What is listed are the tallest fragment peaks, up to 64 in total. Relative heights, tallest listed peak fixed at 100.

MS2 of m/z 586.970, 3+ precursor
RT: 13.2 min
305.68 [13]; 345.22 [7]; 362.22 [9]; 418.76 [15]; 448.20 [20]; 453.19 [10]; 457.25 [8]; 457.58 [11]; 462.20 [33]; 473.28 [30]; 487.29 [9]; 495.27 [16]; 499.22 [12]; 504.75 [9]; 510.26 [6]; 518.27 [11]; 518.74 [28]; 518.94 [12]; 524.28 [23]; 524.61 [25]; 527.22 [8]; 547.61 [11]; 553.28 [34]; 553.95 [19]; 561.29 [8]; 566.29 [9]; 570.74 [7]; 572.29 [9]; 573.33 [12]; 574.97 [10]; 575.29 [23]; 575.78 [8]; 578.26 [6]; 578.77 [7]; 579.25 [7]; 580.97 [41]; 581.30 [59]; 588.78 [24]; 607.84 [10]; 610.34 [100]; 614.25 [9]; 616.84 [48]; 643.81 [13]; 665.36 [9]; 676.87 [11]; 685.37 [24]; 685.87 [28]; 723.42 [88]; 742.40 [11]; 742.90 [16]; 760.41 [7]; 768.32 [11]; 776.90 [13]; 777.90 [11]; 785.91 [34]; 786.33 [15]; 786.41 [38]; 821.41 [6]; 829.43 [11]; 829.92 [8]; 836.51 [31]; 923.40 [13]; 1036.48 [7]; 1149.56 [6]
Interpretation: TSSNHSATHLLHQGLR - 99%
Modifications: none
Formula: C73H119N27O24
Calculated mass: 1757.8921 Da
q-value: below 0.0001
Order not fixed by the main ion series: A7-T8, G14-R16
Peaks accounted for: 305.68 y5++, 345.22 y3, 362.22 y6++, 418.76 y7++, 453.19 b9-H2O++, 462.20 b9++, 473.28 y4, 487.29 y8++, 495.27 y13+++, 499.22 a5, 518.74 b10++, 524.28 y14+++, 524.61 y14+++ isotope, 527.22 b5, 553.28 y15+++, 573.33 y10++, 575.29 b11++, 580.97 parent-H2O+++, 581.30 parent-NH3+++, 607.84 y11-H2O++, 610.34 y5, 614.25 b6, 616.84 y11++, 643.81 b12++, 676.87 y12-NH3++, 685.37 y12++, 685.87 y12++ isotope, 723.42 y6, 742.40 y13++, 742.90 y13++ isotope, 768.32 b8-H2O, 776.90 y14-H2O++, 785.91 y14++, 786.33 b8, 786.41 y14++ isotope, 829.43 y15++, 836.51 y7, 923.40 b9, 1036.48 b10, 1149.56 b11

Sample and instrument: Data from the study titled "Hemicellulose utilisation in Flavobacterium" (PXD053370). Sample species: Flavobacterium sp. F52. The sample: strain: DSM2064 (UW101); material: whole cells; medium: minimal A medium with xyloglucan. For digestion, trypsin was used. The data come from Orbitrap Fusion.